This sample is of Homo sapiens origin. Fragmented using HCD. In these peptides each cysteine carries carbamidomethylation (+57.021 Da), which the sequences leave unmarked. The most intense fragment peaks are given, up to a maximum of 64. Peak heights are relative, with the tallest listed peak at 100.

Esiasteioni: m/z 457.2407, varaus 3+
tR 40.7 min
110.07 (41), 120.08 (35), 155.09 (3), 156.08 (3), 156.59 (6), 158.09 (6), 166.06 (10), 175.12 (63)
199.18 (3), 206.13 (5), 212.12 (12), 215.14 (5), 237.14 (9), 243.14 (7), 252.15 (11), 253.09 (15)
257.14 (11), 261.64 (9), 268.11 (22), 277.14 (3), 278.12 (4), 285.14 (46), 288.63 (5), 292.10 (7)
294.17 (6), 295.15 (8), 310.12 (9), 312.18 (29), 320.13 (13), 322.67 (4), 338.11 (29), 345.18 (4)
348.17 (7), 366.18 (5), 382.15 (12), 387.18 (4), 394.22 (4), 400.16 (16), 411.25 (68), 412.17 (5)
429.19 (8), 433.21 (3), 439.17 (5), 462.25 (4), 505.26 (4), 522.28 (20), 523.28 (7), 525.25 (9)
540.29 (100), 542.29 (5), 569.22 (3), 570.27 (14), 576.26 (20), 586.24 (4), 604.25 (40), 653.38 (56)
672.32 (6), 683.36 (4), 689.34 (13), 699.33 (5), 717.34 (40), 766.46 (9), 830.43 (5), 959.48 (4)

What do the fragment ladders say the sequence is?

For the precursor at m/z 457.2407 in charge state 3+, the neutral mass is 1368.700 Da.

y series, C-terminal end first, starting from the mass of water plus a proton (19.018):
y1 175.12: +156.10 = R
y2 312.18: +137.06 = H
y3 411.25: +99.07 = V
y4 540.29: +129.04 = E
y5 653.38: +113.09 = L/I
y6 766.46: +113.08 = L/I
Delta mass, final y ion to intact peptide (MH+): 603.25 = an open gap

b ladder as read from the N-terminus, with a proton (1.007) as the base:
b2 285.14: +284.13 = a gap consistent with F + H
b3 400.16: +115.02 = D
b5 604.25: +204.09 = a gap consistent with F + G
b6 717.34: +113.09 = L/I
b7 830.43: +113.09 = L/I

Putting the steps together: [gap 284.13]D[gap 204.09]LLEVHR. This is not a full sequence. L = Leu or Ile.

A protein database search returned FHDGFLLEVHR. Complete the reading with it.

FH accounts for the 284.13 gap (calc. 284.127).
GF accounts for the 204.09 gap (calc. 204.090).
Its calculated mass is 1368.694 Da, and the precursor gives 1368.700.

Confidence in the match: confident
Assigned peaks:
540.29  y4
411.25  y3
175.12  y1
653.38  y5
285.14  b2
110.07  H immonium
604.25  b5
717.34  b6
120.08  F immonium
312.18  y2
522.28  y4-H2O
576.26  a5
400.16  b3
253.09  internal HD
689.34  a6
320.13  internal DGF
382.15  b3-H2O
257.14  a2
261.64  y4-H2O^2
237.14  internal VH
766.46  y6
310.12  internal HDG
295.15  y2-NH3
348.17  internal EVH-H2O
243.14  internal LE
156.59  y2^2
294.17  y2-H2O
158.09  y1-NH3
215.14  internal LE-CO
366.18  internal EVH
699.33  b6-H2O
206.13  y3^2
439.17  b4-H2O
830.43  b7
394.22  y3-NH3
586.24  b5-H2O
433.21  internal DGFL